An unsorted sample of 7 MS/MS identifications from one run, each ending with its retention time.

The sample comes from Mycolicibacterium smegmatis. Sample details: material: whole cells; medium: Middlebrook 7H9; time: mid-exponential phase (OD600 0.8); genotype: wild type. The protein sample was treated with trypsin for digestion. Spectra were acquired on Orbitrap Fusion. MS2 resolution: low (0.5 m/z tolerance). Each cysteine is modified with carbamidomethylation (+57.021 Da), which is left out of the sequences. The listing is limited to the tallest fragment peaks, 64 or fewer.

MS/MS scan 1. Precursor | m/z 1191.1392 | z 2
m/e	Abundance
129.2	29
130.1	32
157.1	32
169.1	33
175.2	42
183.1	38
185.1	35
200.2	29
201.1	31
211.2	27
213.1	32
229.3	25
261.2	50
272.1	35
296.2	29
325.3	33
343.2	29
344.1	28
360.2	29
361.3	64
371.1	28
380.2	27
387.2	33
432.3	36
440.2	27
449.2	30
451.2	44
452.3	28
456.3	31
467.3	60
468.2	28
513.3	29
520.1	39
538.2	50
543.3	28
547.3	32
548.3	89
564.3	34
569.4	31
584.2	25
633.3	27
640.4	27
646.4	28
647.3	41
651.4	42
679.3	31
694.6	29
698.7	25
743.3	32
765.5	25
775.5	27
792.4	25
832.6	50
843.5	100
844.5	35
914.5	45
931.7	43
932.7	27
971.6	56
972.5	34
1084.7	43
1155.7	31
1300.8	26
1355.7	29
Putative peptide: SPGGPAALVEFAEALGAPVVSTVGGK (high)
Marked peaks: 129.2 -> y1-H2O, 157.1 -> a2, 185.1 -> b2, 261.2 -> y3, 343.2 -> y4-NH3, 360.2 -> y4, 449.2 -> b6-H2O, 467.3 -> b6, 538.2 -> b7, 548.3 -> y6, 633.3 -> b8-H2O, 647.3 -> y7, 651.4 -> b8, 843.5 -> y9, 844.5 -> y9 M+1, 914.5 -> y10, 971.6 -> y11, 972.5 -> y11 M+1, 1084.7 -> y12, 1155.7 -> y13, 1355.7 -> y15
Eluted at 109.2 min

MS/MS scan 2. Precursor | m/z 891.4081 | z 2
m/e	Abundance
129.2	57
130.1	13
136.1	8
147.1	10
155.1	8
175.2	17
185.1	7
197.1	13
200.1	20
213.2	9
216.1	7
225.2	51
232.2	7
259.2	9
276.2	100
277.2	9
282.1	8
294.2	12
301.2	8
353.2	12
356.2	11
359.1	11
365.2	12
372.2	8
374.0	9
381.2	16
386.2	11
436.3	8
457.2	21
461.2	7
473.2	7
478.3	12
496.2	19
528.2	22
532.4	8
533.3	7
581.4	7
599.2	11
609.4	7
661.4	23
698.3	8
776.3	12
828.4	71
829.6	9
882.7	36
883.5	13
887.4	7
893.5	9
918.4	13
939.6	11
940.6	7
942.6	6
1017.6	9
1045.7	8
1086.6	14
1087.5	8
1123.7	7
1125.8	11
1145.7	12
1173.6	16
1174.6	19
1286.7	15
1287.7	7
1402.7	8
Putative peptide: HSGVDLSFYDQAADTR (high)
Marked peaks: 136.1 -> imm. Y, 175.2 -> y1, 197.1 -> a2, 225.2 -> b2, 259.2 -> y2-NH3, 276.2 -> y2, 282.1 -> b3, 353.2 -> a4, 381.2 -> b4, 461.2 -> y8-H2O^2+, 478.3 -> b5-H2O, 496.2 -> b5, 533.3 -> y5, 581.4 -> a6, 609.4 -> b6, 661.4 -> y6, 776.3 -> y7, 882.7 -> precursor-H2O^2+, 939.6 -> y8, 940.6 -> y8 M+1, 1086.6 -> y9, 1087.5 -> y9 M+1, 1173.6 -> y10, 1286.7 -> y11, 1287.7 -> y11 M+1
Eluted at 54.9 min

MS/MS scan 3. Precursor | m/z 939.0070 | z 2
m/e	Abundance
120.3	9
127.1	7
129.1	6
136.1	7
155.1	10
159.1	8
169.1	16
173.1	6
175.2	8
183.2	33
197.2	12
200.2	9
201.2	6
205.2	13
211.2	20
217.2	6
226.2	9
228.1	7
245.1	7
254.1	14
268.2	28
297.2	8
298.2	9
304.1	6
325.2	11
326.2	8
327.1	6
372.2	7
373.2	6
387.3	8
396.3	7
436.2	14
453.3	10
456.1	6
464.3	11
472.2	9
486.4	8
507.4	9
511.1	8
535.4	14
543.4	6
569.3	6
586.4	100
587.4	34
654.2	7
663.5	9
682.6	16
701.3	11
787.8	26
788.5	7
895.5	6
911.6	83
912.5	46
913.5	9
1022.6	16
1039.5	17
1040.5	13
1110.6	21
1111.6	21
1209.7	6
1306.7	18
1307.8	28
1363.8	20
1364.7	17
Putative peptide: FGVPLGPVAQPLDGPWAR (high)
Marked peaks: 159.1 -> imm. W, 175.2 -> y1, 205.2 -> b2, 304.1 -> b3, 486.4 -> a5, 543.4 -> a6, 569.3 -> y5-NH3, 586.4 -> y5, 587.4 -> y5 M+1, 682.6 -> y13^2+, 701.3 -> y6, 787.8 -> y15^2+, 911.6 -> y8, 912.5 -> y8 M+1, 1022.6 -> y9-NH3, 1039.5 -> y9, 1040.5 -> y9 M+1, 1110.6 -> y10, 1209.7 -> y11, 1306.7 -> y12, 1363.8 -> y13, 1364.7 -> y13 M+1
Eluted at 102.8 min

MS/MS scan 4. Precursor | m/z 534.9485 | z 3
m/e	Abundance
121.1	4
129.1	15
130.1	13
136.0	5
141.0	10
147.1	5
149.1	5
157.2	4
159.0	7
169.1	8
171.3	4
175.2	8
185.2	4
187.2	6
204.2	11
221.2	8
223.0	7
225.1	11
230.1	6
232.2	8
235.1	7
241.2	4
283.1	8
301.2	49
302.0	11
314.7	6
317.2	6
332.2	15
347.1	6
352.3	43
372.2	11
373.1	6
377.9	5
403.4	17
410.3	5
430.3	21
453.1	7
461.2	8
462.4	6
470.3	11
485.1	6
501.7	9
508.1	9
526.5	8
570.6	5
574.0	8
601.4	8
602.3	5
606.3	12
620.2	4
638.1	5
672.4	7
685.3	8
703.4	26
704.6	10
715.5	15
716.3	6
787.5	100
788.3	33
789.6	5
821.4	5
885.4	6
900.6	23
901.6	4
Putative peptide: LRAEMADLPAYAPGK (high)
Marked peaks: 129.1 -> y1-H2O, 147.1 -> y1, 171.3 -> b3^2+, 204.2 -> y2, 301.2 -> y3, 352.3 -> y7^2+, 372.2 -> y4, 470.3 -> b4, 501.7 -> y10^2+, 601.4 -> b5, 606.3 -> y6, 672.4 -> b6, 703.4 -> y7, 704.6 -> y7 M+1, 787.5 -> b7, 788.3 -> b7 M+1, 900.6 -> b8, 901.6 -> b8 M+1
Eluted at 49.6 min

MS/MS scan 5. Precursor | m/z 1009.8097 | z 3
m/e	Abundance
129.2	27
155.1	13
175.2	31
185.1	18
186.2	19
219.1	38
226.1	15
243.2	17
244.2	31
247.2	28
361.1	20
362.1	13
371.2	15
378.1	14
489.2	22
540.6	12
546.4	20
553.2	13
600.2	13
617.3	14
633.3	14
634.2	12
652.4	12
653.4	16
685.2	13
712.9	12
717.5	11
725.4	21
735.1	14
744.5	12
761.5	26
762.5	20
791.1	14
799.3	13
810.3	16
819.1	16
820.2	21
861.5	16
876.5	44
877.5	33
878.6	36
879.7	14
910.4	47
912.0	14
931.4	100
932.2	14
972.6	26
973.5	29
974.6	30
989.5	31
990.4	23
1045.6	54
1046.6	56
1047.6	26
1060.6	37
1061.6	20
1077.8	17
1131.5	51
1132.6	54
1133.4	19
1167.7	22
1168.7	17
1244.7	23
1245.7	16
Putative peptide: M(+15.99)VNQQQADKM(+15.99)TSGQGFIAALDQSGGSTPK (high)
Marked peaks: 129.2 -> y1-H2O, 219.1 -> a2, 244.2 -> y2, 247.2 -> b2, 361.1 -> b3, 489.2 -> b4 or y5, 546.4 -> y6, 600.2 -> b5-NH3, 617.3 -> b5, 633.3 -> y7, 725.4 -> y15^2+, 761.5 -> y8, 799.3 -> b7-NH3, 819.1 -> b15^2+, 876.5 -> y9, 931.4 -> b8, 932.2 -> b8 M+1, 989.5 -> y10, 990.4 -> y10 M+1, 1060.6 -> y11, 1061.6 -> y11 M+1, 1131.5 -> y12, 1244.7 -> y13, 1245.7 -> y13 M+1
Eluted at 53.3 min

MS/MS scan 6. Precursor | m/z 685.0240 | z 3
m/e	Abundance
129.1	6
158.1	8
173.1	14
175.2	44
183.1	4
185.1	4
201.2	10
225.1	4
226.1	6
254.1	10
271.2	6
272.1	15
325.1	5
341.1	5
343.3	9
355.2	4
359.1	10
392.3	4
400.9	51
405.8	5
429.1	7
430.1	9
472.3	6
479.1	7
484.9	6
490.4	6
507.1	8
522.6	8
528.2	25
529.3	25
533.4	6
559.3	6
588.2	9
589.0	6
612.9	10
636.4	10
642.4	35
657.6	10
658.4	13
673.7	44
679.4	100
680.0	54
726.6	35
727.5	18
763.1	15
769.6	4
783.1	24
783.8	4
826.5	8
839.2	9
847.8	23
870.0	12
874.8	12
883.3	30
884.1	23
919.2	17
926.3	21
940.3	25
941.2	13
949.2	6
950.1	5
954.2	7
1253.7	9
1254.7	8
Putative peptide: EAAAELHRYPDRDAVALR (high)
Marked peaks: 158.1 -> y1-NH3, 173.1 -> a2, 175.2 -> y1, 183.1 -> b2-H2O, 201.2 -> b2, 254.1 -> b3-H2O, 271.2 -> y2-NH3, 272.1 -> b3, 325.1 -> b4-H2O, 341.1 -> y3-H2O, 343.3 -> b4, 359.1 -> y3, 400.9 -> y7^2+, 472.3 -> b5, 490.4 -> y12^3+, 507.1 -> y9^2+, 528.2 -> y13^3+, 588.2 -> y10^2+, 642.4 -> y17^3+, 657.6 -> y11-H2O^2+, 679.4 -> precursor-H2O^3+, 763.1 -> b13^2+, 883.3 -> b16^2+ or y15-NH3^2+, 940.3 -> b17^2+, 1253.7 -> b11, 1254.7 -> b11 M+1
Eluted at 30.5 min

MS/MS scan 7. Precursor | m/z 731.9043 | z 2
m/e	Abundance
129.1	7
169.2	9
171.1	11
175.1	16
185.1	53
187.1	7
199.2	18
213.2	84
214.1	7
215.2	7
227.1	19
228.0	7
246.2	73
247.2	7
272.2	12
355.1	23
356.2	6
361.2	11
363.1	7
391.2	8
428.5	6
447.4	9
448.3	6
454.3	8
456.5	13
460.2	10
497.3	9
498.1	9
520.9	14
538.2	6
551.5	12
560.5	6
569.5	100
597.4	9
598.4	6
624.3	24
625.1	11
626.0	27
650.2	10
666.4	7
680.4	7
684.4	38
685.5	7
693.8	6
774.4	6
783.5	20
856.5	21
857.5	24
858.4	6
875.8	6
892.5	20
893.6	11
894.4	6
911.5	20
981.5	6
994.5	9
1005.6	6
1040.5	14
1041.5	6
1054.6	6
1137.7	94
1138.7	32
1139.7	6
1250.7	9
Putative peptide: VLLPEQVSHVDAR (high)
Marked peaks: 175.1 -> y1, 185.1 -> a2, 213.2 -> b2, 246.2 -> y2, 361.2 -> y3, 447.4 -> y8-H2O^2+, 456.5 -> y8^2+, 460.2 -> y4, 520.9 -> y9^2+, 569.5 -> y10^2+, 597.4 -> y5, 626.0 -> y11^2+, 666.4 -> y6-H2O, 680.4 -> b6, 684.4 -> y6, 685.5 -> y6 M+1, 783.5 -> y7, 911.5 -> y8, 1040.5 -> y9, 1041.5 -> y9 M+1, 1137.7 -> y10, 1138.7 -> y10 M+1, 1250.7 -> y11
Eluted at 42.2 min